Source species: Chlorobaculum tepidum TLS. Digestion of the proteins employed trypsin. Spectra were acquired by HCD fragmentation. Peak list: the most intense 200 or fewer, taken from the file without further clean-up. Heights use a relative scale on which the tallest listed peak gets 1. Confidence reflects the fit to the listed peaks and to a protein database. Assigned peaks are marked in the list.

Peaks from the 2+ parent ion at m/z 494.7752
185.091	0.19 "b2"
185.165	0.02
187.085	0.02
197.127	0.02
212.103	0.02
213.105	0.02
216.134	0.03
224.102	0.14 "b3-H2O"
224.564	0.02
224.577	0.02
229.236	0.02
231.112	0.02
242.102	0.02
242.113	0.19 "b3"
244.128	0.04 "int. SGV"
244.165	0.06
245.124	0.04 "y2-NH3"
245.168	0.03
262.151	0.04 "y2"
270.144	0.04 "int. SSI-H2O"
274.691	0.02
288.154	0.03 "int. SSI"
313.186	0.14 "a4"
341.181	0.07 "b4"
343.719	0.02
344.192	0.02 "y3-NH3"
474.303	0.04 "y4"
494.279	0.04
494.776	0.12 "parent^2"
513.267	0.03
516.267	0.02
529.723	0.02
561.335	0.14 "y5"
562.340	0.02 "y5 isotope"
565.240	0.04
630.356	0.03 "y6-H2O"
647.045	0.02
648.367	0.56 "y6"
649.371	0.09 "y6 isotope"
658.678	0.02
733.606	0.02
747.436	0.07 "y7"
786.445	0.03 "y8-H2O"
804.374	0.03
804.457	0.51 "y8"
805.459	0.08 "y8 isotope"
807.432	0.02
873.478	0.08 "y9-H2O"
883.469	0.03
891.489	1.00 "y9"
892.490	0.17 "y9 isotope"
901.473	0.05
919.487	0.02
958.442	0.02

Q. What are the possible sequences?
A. PSGVSSIVSR [99%]

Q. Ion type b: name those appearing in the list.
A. b2, b3 and b4.